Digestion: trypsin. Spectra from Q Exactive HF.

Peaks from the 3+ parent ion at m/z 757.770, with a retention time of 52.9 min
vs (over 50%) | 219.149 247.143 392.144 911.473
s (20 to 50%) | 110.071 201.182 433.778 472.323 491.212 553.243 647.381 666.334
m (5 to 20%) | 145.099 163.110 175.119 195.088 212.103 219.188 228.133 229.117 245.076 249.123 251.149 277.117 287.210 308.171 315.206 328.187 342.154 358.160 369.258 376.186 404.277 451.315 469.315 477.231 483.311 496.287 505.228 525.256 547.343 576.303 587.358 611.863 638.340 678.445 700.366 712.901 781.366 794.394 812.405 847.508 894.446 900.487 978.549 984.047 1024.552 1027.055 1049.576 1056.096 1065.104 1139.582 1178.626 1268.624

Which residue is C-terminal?
Arginine (R).

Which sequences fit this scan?
[+304.2054]-K[+304.2054]EVQEAMFIDLALR
Confidence: 0.99

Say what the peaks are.
175.12 y1; 472.32 y4; 847.51 y7; 978.55 y8; 1049.58 y9; 1178.63 y10; 369.26 b1^2; 433.78 b2^2; 483.31 b3^2; 547.34 b4^2; 611.86 b5^2; 647.38 b6^2; 712.90 b7^2; 900.49 b10^2; 984.05 b12-NH3^2

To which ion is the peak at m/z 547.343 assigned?
m/z 547.343 is identified as b4^2, representing the first 4 residues (KEVQ), charge 2+.

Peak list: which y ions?
y1, y4, y7, y8, y9 and y10.

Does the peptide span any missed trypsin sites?
Missed cleavages: 1; C-terminal to K1.

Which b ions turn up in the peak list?
b1, b2, b3, b4, b5, b6, b7 and b10.